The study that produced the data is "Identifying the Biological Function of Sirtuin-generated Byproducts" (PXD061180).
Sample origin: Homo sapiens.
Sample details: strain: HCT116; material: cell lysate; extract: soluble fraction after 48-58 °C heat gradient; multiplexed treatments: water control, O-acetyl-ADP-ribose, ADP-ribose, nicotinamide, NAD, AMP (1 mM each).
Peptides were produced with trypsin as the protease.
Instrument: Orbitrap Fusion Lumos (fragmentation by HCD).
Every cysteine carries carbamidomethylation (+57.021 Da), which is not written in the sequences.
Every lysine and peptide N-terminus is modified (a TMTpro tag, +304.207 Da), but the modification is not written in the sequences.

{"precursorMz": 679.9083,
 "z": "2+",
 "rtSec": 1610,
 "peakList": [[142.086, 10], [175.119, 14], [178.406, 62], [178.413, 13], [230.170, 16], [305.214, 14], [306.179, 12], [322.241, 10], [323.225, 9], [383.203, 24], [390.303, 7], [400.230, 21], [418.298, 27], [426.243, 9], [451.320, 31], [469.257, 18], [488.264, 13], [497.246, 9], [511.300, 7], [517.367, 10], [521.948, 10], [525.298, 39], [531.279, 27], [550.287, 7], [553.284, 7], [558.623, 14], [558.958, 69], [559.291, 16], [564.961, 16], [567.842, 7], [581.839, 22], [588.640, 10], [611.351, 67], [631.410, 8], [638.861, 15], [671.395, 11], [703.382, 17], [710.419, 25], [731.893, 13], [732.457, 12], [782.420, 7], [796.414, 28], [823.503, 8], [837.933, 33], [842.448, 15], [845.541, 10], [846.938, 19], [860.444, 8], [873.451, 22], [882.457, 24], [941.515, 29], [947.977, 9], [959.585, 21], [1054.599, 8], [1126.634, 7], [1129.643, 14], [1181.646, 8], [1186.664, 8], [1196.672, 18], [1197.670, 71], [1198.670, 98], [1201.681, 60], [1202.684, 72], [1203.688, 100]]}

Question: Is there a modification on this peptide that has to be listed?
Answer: None.

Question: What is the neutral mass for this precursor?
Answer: Computed: 1357.802 Da. Method: (m/z − 1.00728) × 2.

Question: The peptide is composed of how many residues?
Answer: Its length is 10 residues.

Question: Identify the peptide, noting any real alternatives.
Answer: LVNTINPGAR
ID confidence: 0.99

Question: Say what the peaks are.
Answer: {"y1": 175.12, "y4": 400.23, "y8": 842.45, "y9": 941.52, "b1": 418.30, "b2": 517.37, "b3": 631.41, "b4": 732.46, "b5": 845.54, "b6": 959.59, "y4-NH3": 383.20, "y5-NH3": 497.25, "a1": 390.30, "prec-NH3^2+": 671.40, "tag ion": 305.21}